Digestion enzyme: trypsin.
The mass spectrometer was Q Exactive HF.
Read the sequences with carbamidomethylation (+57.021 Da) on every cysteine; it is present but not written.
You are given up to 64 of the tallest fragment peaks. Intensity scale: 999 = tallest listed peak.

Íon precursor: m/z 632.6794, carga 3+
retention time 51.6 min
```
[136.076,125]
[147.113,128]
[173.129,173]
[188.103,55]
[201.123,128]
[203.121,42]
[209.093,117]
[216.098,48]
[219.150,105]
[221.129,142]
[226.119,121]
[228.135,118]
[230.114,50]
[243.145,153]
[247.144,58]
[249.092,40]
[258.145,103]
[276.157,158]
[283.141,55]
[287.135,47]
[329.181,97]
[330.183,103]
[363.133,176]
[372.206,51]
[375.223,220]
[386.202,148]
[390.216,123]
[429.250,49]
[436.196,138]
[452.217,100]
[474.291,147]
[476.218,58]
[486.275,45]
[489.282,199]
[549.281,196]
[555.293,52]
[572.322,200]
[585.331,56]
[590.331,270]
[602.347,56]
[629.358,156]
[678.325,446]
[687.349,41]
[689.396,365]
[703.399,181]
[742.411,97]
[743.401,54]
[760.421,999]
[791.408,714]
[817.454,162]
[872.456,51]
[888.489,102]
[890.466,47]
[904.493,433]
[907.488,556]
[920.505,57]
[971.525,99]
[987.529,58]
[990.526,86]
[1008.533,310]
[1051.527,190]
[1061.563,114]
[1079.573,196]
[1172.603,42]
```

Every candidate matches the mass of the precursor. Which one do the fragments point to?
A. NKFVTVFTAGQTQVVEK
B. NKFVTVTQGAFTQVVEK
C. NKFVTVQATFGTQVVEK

The answer is C.

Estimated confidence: firm
Assignments: 147.113 -> y1; 276.157 -> y2; 375.223 -> y3; 474.291 -> y4; 602.347 -> y5; 703.399 -> y6; 760.421 -> y7; 907.488 -> y8; 1008.533 -> y9; 1079.573 -> y10; 243.145 -> b2; 390.216 -> b3; 489.282 -> b4; 590.331 -> b5; 689.396 -> b6; 817.454 -> b7; 888.489 -> b8; 258.145 -> y2-H2O; 585.331 -> y5-NH3; 742.411 -> y7-H2O; 743.401 -> y7-NH3; 890.466 -> y8-NH3; 990.526 -> y9-H2O; 1061.563 -> y10-H2O; 226.119 -> b2-NH3; 372.206 -> b3-H2O; 572.322 -> b5-H2O; 971.525 -> b9-H2O; 486.275 -> b9-H2O++; 173.129 -> VT-CO internal; 201.123 -> VT internal; 219.150 -> FV-CO internal; 228.135 -> VQ internal; 230.114 -> TQ internal; 247.144 -> FV internal; 287.135 -> GTQ internal; 329.181 -> TVQ internal; 386.202 -> GTQV internal